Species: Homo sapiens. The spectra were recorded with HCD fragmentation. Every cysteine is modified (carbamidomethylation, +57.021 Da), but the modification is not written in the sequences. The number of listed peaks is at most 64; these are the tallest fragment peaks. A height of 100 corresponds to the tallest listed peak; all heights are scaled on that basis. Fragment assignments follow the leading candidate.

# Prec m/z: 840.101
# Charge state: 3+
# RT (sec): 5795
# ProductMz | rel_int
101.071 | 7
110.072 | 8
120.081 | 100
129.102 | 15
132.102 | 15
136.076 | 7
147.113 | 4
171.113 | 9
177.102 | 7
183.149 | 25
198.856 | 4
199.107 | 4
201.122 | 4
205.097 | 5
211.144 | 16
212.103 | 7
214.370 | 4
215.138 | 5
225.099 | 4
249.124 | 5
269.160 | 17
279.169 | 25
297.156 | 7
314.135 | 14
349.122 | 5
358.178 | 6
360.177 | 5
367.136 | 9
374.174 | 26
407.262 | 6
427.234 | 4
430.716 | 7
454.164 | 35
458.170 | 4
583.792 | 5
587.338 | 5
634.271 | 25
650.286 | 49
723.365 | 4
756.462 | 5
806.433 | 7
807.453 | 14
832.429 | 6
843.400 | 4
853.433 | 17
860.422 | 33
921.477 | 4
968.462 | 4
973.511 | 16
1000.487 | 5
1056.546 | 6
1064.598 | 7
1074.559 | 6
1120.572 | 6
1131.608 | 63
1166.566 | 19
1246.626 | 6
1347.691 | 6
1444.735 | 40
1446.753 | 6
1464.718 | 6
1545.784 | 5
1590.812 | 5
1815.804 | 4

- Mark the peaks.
  132.102	y1 +L
279.169	y2 +F
806.433	y6
921.477	y7 +D
1131.608	y9 +PI
1246.626	y10 +D
1347.691	y11 +T
1444.735	y12 +P
1545.784	y13 +T
367.136	b3 +DNH
454.164	b4 +S
650.286	b6 +PV
374.174	b7++ +P
860.422	b8 +I
430.716	b8++
973.511	b9 +I
1074.559	b10 +T
1120.572	b20++
349.122	b3-H2O
843.400	b8-NH3
1056.546	b10-H2O
832.429	a8
171.113	internal TP-CO
183.149	internal PI-CO
199.107	internal TP
211.144	internal PI
215.138	internal IT
225.099	internal HS
314.135	internal PTD
407.262	internal PVPI
110.072	immonium H
120.081	immonium F

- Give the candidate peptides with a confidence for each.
  DNHSPVPIITPTDPIDREIEFL
Confidence in the match: secure, 99%

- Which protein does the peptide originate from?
  Acetyl-CoA carboxylase 2 (ACACB, O00763), residues 2016 to 2037.